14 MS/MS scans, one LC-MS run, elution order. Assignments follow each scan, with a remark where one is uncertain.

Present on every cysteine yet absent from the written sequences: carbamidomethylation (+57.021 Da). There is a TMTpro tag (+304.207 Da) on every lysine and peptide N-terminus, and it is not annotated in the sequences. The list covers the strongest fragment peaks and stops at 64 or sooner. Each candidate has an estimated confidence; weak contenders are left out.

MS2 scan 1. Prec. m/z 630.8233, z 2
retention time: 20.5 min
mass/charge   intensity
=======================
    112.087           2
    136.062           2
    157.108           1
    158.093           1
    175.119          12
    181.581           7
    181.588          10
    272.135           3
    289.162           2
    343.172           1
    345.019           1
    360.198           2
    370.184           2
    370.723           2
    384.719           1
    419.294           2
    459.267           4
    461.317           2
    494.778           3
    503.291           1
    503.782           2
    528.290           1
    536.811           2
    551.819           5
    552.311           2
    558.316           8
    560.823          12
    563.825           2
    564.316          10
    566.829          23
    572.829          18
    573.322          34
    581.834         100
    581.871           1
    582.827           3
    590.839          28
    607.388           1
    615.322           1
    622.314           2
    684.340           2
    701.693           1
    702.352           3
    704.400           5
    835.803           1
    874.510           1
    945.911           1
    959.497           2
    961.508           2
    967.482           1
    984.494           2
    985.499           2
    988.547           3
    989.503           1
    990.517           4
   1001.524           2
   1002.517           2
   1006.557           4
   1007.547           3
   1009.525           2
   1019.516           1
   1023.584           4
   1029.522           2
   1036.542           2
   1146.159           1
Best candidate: RSSS[Phospho]VANR - high, 90% or RSS[Phospho]SVANR - very low, 5%
Elemental formula: C41[13C]7H87N16[15N]2O19P | Monoisotopic mass: 1259.6308 Da | Source protein: Uncharacterized protein (PF3D7_1241200, Q8I517) | Taxon: Plasmodium falciparum
Peak assignments for the first candidate:
  581.834 p-H3PO4^2+
  175.119 y(1)
  704.400 b(4)-H3PO4
  459.267 y(4)
  988.547 b(7)-H3PO4
  702.352 y(7)-H3PO4
  272.135 y(2)-NH3
  494.778 b(7)-H3PO4^2+
  112.087 Imm-R-NH3
  360.198 y(3)
  289.162 y(2)
  622.314 p-NH3^2+
  461.317 b(1)
  874.510 b(6)-H3PO4
  528.290 y(5)-H3PO4
  615.322 y(6)-H3PO4
  157.108 y(1)-H2O
  343.172 y(3)-NH3
  607.388 a(3)
  158.093 y(1)-NH3

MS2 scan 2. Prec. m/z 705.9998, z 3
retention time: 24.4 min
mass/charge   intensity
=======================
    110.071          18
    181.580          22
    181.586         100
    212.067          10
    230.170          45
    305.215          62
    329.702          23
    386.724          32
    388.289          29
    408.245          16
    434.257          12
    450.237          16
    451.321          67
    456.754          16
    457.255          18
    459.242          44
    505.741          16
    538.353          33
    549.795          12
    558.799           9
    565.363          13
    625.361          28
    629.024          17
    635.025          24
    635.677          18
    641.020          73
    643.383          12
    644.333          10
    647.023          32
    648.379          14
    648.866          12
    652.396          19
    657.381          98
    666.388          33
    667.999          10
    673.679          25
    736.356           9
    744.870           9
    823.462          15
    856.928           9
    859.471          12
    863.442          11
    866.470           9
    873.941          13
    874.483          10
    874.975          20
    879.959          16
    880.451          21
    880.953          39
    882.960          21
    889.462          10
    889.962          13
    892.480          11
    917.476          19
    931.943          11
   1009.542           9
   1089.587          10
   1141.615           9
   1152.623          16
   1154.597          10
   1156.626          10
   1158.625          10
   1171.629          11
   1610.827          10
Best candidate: RQS[Phospho]NAS[Phospho]ANGNNSK - high, 90%
Elemental formula: C66[13C]14H138N24[15N]4O34P2 | Monoisotopic mass: 2114.9757 Da | Source protein: Protein transport protein Sec61 subunit beta (PF3D7_0821800, C0H4W6) | Taxon: Plasmodium falciparum
Peak assignments:
  451.321 y(1)
  305.215 intact tag
  538.353 y(2)
  386.724 b(4)-H3PO4^2+
  329.702 b(3)-H3PO4^2+
  652.396 y(3)
  505.741 b(6)-H3PO4^2+
  823.462 y(5)

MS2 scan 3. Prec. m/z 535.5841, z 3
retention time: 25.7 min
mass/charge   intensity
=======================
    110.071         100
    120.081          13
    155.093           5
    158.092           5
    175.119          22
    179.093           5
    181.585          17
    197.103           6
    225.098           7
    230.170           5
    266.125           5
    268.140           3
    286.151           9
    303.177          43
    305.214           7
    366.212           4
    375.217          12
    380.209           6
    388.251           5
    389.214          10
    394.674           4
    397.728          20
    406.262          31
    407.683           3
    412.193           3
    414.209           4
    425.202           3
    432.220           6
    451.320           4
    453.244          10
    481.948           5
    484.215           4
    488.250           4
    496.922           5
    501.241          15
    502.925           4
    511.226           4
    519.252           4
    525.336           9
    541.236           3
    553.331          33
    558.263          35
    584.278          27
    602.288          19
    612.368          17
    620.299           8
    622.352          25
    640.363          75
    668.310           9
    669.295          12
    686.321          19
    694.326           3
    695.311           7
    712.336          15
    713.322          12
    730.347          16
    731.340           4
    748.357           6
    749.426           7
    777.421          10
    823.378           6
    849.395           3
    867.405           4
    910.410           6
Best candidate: TFSHQTS[Phospho]EQR - low, 60% or TFSHQT[Phospho]SEQR - very low, 35%
Source protein: Oxysterol-binding protein, putative (PF3D7_1131800, Q8II47) | Taxon: Plasmodium falciparum
Peak assignments for the first candidate:
  110.071 Imm-H
  640.363 b(3)
  303.177 y(2)
  553.331 b(2)
  406.262 b(1)
  622.352 b(3)-H2O
  175.119 y(1)
  602.288 y(5)-H3PO4
  612.368 a(3)
  730.347 y(6)-H3PO4
  501.241 y(4)-H3PO4
  120.081 Imm-F
  777.421 b(4)
  453.244 b(5)^2+
  389.214 b(4)^2+
  286.151 y(2)-NH3
  525.336 a(2)
  305.214 intact tag
  749.426 a(4)
  225.098 internal SH
  380.209 b(4)-H2O^2+
  432.220 y(3)
  197.103 internal SH-CO
  266.125 internal HQ
  158.092 y(1)-NH3
  414.209 y(3)-H2O
  502.925 p-H3PO4^3+
  867.405 y(7)-H3PO4

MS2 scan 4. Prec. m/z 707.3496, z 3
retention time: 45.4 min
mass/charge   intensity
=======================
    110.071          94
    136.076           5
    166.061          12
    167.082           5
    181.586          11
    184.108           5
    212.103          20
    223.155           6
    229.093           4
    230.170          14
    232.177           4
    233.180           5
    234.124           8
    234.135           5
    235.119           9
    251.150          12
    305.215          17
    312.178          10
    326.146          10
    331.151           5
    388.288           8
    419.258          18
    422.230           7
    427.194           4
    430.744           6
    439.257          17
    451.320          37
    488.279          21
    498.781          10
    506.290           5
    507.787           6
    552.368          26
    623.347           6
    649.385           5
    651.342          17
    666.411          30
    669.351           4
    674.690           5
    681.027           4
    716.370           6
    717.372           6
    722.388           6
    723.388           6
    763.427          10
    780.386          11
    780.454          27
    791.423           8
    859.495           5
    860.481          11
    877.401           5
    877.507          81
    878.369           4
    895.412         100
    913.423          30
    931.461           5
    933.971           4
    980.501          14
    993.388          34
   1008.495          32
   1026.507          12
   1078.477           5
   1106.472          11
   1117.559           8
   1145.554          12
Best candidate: NS[Phospho]YEDIHPNNTK - very high, 99%
Elemental formula: C76[13C]14H141N20[15N]4O32P | Monoisotopic mass: 2119.0232 Da | Source protein: RNA helicase (PF3D7_0518500, A0A5K1K868) | Taxon: Plasmodium falciparum
Peak assignments:
  895.412 b(5)-H3PO4
  110.071 Imm-H
  877.507 y(5)
  451.320 y(1)
  993.388 b(5)
  1008.495 b(6)-H3PO4
  666.411 y(3)
  780.454 y(4)
  552.368 y(2)
  488.279 b(2)-H3PO4
  212.103 internal PN
  419.258 b(1)
  305.215 intact tag
  651.342 b(3)-H3PO4
  439.257 y(5)^2+
  251.150 internal IH
  1145.554 b(7)-H3PO4
  1106.472 b(6)
  780.386 b(4)-H3PO4
  860.481 y(5)-NH3
  498.781 y(6)-H2O^2+
  763.427 y(4)-NH3
  326.146 internal PNN
  235.119 internal HP
  507.787 y(6)^2+
  223.155 internal IH-CO
  430.744 y(5)-NH3^2+
  184.108 internal PN-CO
  136.076 Imm-Y
  1078.477 a(6)
  859.495 y(5)-H2O
  674.690 p-H3PO4^3+
  649.385 y(3)-NH3
  427.194 internal PNNT
  229.093 internal NN
  878.369 b(4)

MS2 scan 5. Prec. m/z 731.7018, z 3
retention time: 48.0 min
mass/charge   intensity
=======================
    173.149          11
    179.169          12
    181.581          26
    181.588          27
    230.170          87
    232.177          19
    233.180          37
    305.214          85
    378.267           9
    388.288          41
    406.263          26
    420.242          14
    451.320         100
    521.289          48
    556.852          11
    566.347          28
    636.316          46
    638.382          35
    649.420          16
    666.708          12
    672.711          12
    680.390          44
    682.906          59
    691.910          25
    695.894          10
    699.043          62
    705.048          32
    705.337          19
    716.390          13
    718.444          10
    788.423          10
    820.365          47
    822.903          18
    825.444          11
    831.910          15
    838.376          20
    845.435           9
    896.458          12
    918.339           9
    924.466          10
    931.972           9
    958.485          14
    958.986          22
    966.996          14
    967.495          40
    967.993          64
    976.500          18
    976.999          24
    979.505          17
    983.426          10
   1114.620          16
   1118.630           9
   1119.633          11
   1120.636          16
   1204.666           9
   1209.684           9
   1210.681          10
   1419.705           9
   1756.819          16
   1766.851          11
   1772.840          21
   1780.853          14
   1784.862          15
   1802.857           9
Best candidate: TDDS[Phospho]DYKNDK - very high, 99%
Elemental formula: C72[13C]21H149N16[15N]6O35P | Monoisotopic mass: 2192.0820 Da | Source protein: Uncharacterized protein (PF3D7_0924100, Q8I2R6) | Taxon: Plasmodium falciparum
Peak assignments:
  451.320 y(1)
  305.214 intact tag
  699.043 p-H3PO4^3+
  521.289 b(2)
  820.365 b(5)-H3PO4
  636.316 b(3)
  680.390 y(3)
  638.382 y(5)^2+
  566.347 y(2)
  406.263 b(1)
  705.337 b(4)-H3PO4
  822.903 b(9)-H3PO4^2+
  556.852 y(4)^2+
  825.444 internal DYKN
  983.426 b(6)-H3PO4
  695.894 y(6)^2+
  918.339 b(5)
  845.435 y(9)-H3PO4^2+
  378.267 a(1)

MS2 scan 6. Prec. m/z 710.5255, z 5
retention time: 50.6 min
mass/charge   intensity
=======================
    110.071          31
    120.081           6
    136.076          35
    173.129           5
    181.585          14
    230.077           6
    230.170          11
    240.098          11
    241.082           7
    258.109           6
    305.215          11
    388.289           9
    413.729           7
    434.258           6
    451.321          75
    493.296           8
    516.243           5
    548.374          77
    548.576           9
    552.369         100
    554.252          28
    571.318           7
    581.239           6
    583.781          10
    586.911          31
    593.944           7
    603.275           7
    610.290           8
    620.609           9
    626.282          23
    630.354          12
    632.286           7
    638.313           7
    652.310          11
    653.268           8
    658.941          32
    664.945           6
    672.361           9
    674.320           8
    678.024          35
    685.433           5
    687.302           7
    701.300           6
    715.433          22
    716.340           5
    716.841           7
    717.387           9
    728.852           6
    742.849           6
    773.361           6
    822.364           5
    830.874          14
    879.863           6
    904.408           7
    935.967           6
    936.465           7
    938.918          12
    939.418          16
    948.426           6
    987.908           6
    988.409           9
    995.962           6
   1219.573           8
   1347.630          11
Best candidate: STHSHQS[Phospho]DHQNDFSLQQEDNNYTK - high, 85% or STHS[Phospho]HQSDHQNDFSLQQEDNNYTK - very low, 15%
Elemental formula: C133[13C]14H221N40[15N]4O56P | Monoisotopic mass: 3547.5887 Da | Source protein: acetate--CoA ligase (PF3D7_0627800, C6KTB4) | Taxon: Plasmodium falciparum
Peak assignments for the first candidate:
  552.369 y(2)
  451.321 y(1)
  136.076 Imm-Y
  586.911 b(12)^3+
  110.071 Imm-H
  715.433 y(3)
  830.874 b(12)-H3PO4^2+
  630.354 b(3)
  652.310 b(9)-H3PO4^2+
  240.098 internal QE-H2O
  305.215 intact tag
  583.781 b(8)-H3PO4^2+
  717.387 b(4)
  988.409 b(14)-NH3^2+
  493.296 b(2)
  904.408 b(13)-H3PO4^2+
  716.841 b(10)-H3PO4^2+ M+1
  120.081 Imm-F
  987.908 b(14)-H2O^2+
  773.361 b(11)-H3PO4^2+
  230.077 internal ND
  664.945 b(14)^3+
  879.863 b(12)^2+
  258.109 internal QE
  701.300 b(9)^2+
  716.340 b(10)-H3PO4^2+

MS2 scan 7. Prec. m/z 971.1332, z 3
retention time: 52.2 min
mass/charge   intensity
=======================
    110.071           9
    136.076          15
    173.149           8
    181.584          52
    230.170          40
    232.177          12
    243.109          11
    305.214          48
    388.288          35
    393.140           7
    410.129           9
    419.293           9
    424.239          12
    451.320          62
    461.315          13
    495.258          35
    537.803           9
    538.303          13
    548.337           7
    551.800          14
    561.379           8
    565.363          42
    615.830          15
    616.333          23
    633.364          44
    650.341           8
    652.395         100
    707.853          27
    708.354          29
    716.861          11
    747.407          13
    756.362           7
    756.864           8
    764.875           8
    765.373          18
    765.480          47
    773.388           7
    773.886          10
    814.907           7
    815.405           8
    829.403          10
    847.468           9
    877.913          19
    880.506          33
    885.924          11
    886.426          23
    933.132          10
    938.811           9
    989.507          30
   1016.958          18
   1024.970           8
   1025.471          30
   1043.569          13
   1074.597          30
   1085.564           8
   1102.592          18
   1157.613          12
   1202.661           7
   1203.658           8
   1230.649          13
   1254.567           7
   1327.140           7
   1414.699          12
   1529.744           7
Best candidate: RGDNQNLQS[Phospho]DNQNYDISNK - very high, 99%
Elemental formula: C104[13C]14H190N33[15N]4O46P | Monoisotopic mass: 2910.3754 Da | Source protein: Vacuolar protein sorting-associated protein 9, putative (PF3D7_0815800, Q8IAZ5) | Taxon: Plasmodium falciparum
Peak assignments:
  652.395 y(3)
  451.320 y(1)
  305.214 intact tag
  765.480 y(4)
  633.364 b(3)
  565.363 y(2)
  495.258 b(6)^2+
  880.506 y(5)
  1074.597 a(7)
  989.507 b(6)
  708.354 b(10)-H3PO4^2+ M+1
  707.853 b(10)-H3PO4^2+
  616.333 b(3)-NH3
  1102.592 b(7)
  136.076 Imm-Y
  615.830 b(8)^2+
  551.800 b(7)^2+
  747.407 b(4)
  1230.649 b(8)
  1043.569 y(6)
  461.315 b(1)
  1414.699 b(10)-H3PO4
  1157.613 y(7)
  243.109 internal NQ
  885.924 b(13)-H3PO4^2+
  764.875 b(11)-H3PO4^2+
  1085.564 b(7)-NH3
  1203.658 a(8) M+1
  650.341 b(9)-H3PO4^2+
  1024.970 b(15)-H3PO4^2+
  548.337 y(2)-NH3
  393.140 internal NYD
  1202.661 a(8)

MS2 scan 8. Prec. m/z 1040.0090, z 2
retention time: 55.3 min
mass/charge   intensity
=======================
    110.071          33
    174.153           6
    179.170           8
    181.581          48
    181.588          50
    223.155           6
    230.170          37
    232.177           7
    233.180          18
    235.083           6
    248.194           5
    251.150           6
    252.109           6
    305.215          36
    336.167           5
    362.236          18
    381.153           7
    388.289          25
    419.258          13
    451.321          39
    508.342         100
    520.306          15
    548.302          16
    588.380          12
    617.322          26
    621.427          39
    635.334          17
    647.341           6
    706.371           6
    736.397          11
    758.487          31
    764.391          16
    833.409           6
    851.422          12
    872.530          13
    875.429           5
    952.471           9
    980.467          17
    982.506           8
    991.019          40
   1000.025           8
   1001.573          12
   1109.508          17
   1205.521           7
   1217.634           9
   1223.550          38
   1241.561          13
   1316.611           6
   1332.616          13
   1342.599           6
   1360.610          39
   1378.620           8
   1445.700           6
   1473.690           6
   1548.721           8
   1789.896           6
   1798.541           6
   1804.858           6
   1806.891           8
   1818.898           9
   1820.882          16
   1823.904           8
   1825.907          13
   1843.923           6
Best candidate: GGESFS[Phospho]EENHIGK - moderate, 75% or GGES[Phospho]FSEENHIGK - very low, 25%
Source protein: Regulator of chromosome condensation, putative (PF3D7_0418600, Q8I1Q1) | Taxon: Plasmodium falciparum
Peak assignments for the first candidate:
  508.342 y(2)
  991.019 p-H3PO4^2+
  451.321 y(1)
  1360.610 b(10)-H3PO4
  621.427 y(3)
  1223.550 b(9)-H3PO4
  305.215 intact tag
  110.071 Imm-H
  758.487 y(4)
  617.322 b(4)-H2O
  362.236 b(1)
  980.467 b(7)-H3PO4
  1109.508 b(8)-H3PO4
  635.334 b(4)
  548.302 b(3)
  764.391 b(5)-H2O
  520.306 a(3)
  419.258 b(2)
  872.530 y(5)
  1001.573 y(6)
  851.422 b(6)-H3PO4
  381.153 internal ENH
  251.150 internal HI
  252.109 internal NH
  1473.690 b(11)-H3PO4
  223.155 internal HI-CO

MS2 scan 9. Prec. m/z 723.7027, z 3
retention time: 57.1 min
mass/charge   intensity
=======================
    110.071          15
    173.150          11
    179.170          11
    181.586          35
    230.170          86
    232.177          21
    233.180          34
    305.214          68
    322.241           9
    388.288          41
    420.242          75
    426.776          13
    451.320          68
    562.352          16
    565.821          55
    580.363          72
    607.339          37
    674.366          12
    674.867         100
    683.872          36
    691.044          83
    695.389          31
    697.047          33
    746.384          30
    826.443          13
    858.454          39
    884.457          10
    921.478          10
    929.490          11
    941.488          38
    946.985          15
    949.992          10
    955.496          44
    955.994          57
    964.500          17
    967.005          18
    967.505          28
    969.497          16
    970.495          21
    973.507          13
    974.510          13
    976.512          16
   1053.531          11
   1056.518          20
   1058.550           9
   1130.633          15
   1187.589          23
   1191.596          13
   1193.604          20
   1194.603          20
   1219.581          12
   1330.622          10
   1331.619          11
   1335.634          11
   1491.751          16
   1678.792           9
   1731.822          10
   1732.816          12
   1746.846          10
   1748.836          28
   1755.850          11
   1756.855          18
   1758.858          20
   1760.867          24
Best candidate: DKYDT[Phospho]YDEK - very high, 99%
Elemental formula: C75[13C]21H149N14[15N]6O33P | Monoisotopic mass: 2168.0860 Da | Source protein: non-specific serine/threonine protein kinase (PF3D7_0424500, Q8IFM1) | Taxon: Plasmodium falciparum
Peak assignments:
  691.044 p-H3PO4^3+
  420.242 b(1)
  580.363 y(2)
  451.320 y(1)
  305.214 intact tag
  565.821 b(4)^2+
  858.454 y(4)
  941.488 y(5)-H3PO4
  607.339 b(5)-H3PO4^2+
  695.389 y(3)
  746.384 b(7)-H3PO4^2+
  1056.518 y(6)-H3PO4
  562.352 y(2)-H2O
  1491.751 b(7)-H3PO4
  1130.633 b(4)
  826.443 y(8)-H3PO4^2+
  426.776 b(2)^2+
  1219.581 y(7)-H3PO4

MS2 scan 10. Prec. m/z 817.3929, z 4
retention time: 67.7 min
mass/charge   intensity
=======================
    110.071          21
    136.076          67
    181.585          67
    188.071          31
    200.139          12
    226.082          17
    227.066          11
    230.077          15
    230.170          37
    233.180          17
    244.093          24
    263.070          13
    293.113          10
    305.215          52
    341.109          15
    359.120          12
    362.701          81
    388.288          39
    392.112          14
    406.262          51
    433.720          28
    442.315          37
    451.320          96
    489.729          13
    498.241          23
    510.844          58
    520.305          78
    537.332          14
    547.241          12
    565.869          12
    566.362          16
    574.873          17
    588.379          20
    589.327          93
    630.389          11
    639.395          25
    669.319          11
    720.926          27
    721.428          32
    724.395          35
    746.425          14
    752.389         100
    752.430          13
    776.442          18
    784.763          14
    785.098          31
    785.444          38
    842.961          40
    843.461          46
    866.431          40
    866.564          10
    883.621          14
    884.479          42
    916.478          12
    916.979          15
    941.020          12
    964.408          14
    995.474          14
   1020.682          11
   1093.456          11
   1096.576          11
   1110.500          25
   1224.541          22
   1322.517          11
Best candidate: TNS[Phospho]YNEDNLM[Oxidation]DEYEQHKK - very high, 99%
Elemental formula: C118[13C]21H216N29[15N]6O50PS | Monoisotopic mass: 3265.5420 Da | Source protein: Bromodomain protein 2, putative (PF3D7_1212900, Q8I5S4) | Taxon: Plasmodium falciparum
Peak assignments:
  752.389 b(4)-H3PO4
  451.320 y(1)
  589.327 b(3)-H3PO4
  520.305 b(2)
  136.076 Imm-Y
  510.844 y(3)^2+
  305.215 intact tag
  406.262 b(1)
  843.461 y(8)^2+ M+1
  884.479 y(9)-CH4SO^2+
  842.961 y(8)^2+
  866.431 b(5)-H3PO4
  785.444 y(7)^2+
  442.315 y(2)^2+
  721.428 y(6)^2+ M+1
  720.926 y(6)^2+
  639.395 y(5)^2+
  1110.500 b(7)-H3PO4
  244.093 internal NE
  1224.541 b(8)-H3PO4
  110.071 Imm-H
  776.442 y(7)-H2O^2+
  574.873 y(4)^2+
  226.082 internal NE-H2O
  566.362 y(4)-NH3^2+
  341.109 internal NED-H2O
  916.979 y(9)^2+ M+1
  230.077 internal DN
  883.621 y(2)
  392.112 internal M[Oxidation]DE
  964.408 b(5)
  995.474 b(6)-H3PO4
  263.070 internal M[Oxidation]D
  916.478 y(9)^2+
  359.120 internal NED
  1020.682 y(3)
  630.389 y(5)-H2O^2+
  1322.517 b(8)
  1093.456 b(6)
  293.113 internal EY

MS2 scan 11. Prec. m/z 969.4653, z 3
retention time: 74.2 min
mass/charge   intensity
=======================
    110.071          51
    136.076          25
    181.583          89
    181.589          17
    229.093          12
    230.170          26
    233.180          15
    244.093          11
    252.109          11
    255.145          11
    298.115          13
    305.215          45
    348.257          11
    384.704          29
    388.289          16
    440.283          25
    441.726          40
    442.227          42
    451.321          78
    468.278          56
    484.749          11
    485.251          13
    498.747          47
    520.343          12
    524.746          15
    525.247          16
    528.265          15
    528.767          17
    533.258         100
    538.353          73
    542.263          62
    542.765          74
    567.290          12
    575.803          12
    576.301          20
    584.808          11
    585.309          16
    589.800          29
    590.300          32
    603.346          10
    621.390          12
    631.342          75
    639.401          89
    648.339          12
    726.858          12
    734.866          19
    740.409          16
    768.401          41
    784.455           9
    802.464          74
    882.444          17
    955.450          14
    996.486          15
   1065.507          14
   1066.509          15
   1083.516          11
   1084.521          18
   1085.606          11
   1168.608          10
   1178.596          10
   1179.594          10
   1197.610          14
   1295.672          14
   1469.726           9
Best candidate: YYHNNSIVGDQENS[Phospho]VYTSK - very high, 99%
Elemental formula: C112[13C]14H191N28[15N]4O44P | Monoisotopic mass: 2905.3781 Da | Source protein: Uncharacterized protein (PF3D7_1227700, Q8I5E1) | Taxon: Plasmodium falciparum
Peak assignments:
  533.258 b(6)-H2O^2+
  639.401 y(3)
  451.321 y(1)
  631.342 b(2)
  802.464 y(4)
  542.765 b(6)^2+ M+1
  538.353 y(2)
  542.263 b(6)^2+
  468.278 b(1)
  110.071 Imm-H
  498.747 b(5)^2+
  305.215 intact tag
  442.227 b(4)^2+ M+1
  768.401 b(3)
  441.726 b(4)^2+
  590.300 b(7)-H2O^2+ M+1
  384.704 b(3)^2+
  589.800 b(7)-H2O^2+
  136.076 Imm-Y
  440.283 a(1)
  882.444 b(4)
  740.409 a(3)
  1066.509 b(6)-H2O M+1
  996.486 b(5)
  1295.672 b(8)
  1065.507 b(6)-H2O
  648.339 b(8)^2+
  621.390 y(3)-H2O
  229.093 internal NN
  520.343 y(2)-H2O
  252.109 internal HN
  1083.516 b(6)
  244.093 internal DQ
  1179.594 b(7)-H2O M+1
  603.346 a(2)
  1178.596 b(7)-H2O
  784.455 y(4)-H2O

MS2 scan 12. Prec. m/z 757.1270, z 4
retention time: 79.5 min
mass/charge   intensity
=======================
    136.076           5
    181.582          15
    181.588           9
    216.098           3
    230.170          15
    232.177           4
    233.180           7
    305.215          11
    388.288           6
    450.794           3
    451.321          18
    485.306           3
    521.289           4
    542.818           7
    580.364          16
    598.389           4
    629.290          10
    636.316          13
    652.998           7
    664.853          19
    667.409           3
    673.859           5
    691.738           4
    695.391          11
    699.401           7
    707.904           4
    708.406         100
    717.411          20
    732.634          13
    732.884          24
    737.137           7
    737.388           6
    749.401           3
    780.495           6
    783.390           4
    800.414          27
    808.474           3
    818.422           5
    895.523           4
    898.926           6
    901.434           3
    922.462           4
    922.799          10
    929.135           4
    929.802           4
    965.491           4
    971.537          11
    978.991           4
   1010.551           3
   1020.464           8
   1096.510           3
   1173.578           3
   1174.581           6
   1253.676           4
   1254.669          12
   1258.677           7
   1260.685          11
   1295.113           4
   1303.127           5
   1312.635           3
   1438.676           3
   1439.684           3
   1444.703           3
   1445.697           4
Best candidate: KYS[Phospho]DEDIRDEDYIDEK - very high, 99%
Elemental formula: C110[13C]21H205N24[15N]6O48P | Monoisotopic mass: 3024.4787 Da | Source protein: Uncharacterized protein (PF3D7_1313800, C0H5B3) | Taxon: Plasmodium falciparum
Peak assignments:
  800.414 y(10)^2+
  732.884 p-H3PO4^4+ M+1
  664.853 b(6)-H3PO4^2+
  451.321 y(1)
  580.364 y(2)
  732.634 p-H3PO4^4+
  695.391 y(3)
  305.215 intact tag
  971.537 y(5)
  542.818 b(4)-H3PO4^2+
  1174.581 b(14)-H3PO4^2+
  136.076 Imm-Y
  978.991 b(11)-H3PO4^2+
  485.306 b(3)-H3PO4^2+
  808.474 y(4)
  1312.635 y(8)-H2O
  450.794 b(2)^2+

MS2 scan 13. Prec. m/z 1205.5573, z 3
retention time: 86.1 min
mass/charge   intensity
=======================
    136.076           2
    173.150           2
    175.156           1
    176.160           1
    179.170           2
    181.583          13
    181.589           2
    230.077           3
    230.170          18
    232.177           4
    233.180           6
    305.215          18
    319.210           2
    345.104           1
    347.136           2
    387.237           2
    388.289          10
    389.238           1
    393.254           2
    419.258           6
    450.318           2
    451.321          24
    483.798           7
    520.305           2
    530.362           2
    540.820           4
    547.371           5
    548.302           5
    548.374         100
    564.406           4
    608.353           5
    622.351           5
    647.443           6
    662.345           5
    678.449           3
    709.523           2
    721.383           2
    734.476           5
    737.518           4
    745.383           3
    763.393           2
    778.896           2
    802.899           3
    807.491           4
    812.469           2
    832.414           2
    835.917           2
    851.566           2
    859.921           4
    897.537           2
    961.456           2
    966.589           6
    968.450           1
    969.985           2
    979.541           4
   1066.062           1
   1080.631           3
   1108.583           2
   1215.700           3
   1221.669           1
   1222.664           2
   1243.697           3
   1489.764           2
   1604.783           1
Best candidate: NENTS[Phospho]EVNDYS[Phospho]KEDIEGDENLK - moderate, 65% or NENTS[Phospho]EVNDY[Phospho]SKEDIEGDENLK - very low, 25% or NENTSEVNDY[Phospho]S[Phospho]KEDIEGDENLK - very low, 5%
Source protein: CUGBP Elav-like family member 1 (PF3D7_1359400, Q8IDB7) | Taxon: Plasmodium falciparum
Peak assignments for the first candidate:
  451.321 y(1)
  305.215 intact tag
  419.258 b(1)
  548.302 b(2)
  662.345 b(3)
  807.491 y(4)
  979.541 y(6)
  564.406 y(2)
  678.449 y(3)
  745.383 b(4)-H2O
  961.456 b(6)-H3PO4
  832.414 b(5)-H3PO4
  763.393 b(4)
  136.076 Imm-Y
  520.305 a(2)
  1108.583 y(7)
  1221.669 y(8)

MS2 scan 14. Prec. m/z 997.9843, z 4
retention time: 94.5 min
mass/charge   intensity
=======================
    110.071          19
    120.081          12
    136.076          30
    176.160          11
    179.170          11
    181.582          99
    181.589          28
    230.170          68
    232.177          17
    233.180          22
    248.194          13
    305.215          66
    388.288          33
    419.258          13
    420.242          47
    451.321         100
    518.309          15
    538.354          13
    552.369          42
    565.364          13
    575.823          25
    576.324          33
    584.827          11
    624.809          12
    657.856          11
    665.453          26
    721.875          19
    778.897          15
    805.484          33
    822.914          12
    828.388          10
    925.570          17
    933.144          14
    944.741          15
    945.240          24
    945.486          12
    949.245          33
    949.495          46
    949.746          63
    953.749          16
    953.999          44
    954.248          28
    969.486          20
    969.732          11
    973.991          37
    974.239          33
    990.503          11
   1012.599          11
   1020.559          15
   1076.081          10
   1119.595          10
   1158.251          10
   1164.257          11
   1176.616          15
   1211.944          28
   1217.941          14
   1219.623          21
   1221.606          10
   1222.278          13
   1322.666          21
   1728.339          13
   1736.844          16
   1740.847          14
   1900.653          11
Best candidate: DNKS[Phospho]DYENS[Phospho]EANEDNIRITSPYLTK - high, 90% or DNKS[Phospho]DYENSEANEDNIRIT[Phospho]SPYLTK - very low, 5%
Elemental formula: C146[13C]21H267N37[15N]6O64P2 | Monoisotopic mass: 3987.8962 Da | Source protein: DNA-directed RNA polymerases I, II, and III subunit RPABC2, putative (PF3D7_0303300, O77315) | Taxon: Plasmodium falciparum
Peak assignments for the first candidate:
  451.321 y(1)
  305.215 intact tag
  420.242 b(1)
  552.369 y(2)
  805.484 y(11)^2+
  576.324 b(5)-H3PO4^2+ M+1
  136.076 Imm-Y
  665.453 y(3)
  575.823 b(5)-H3PO4^2+
  721.875 b(7)-H3PO4^2+
  925.570 y(5)
  518.309 b(4)-H3PO4^2+
  778.897 b(8)-H3PO4^2+
  624.809 b(5)^2+
  1012.599 y(6)

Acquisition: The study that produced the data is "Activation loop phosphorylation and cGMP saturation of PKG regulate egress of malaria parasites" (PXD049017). Material from Plasmodium falciparum 3D7 was analysed. Sample conditions: strain: 3D7; material: schizonts; treatment: compound 2 for 2 h then washout for 15 min; extract: phosphopeptides (SMOAC TiO2 and Fe-NTA), high pH reversed-phase fraction; tmt mix: PKG-GFP control, pkg T695A and pkg T695E lines (rapamycin treated), 3 biological x 2 technical replicates; fraction: 4. Digestion of the proteins employed trypsin. Fragmentation: HCD; instrument: Orbitrap Eclipse.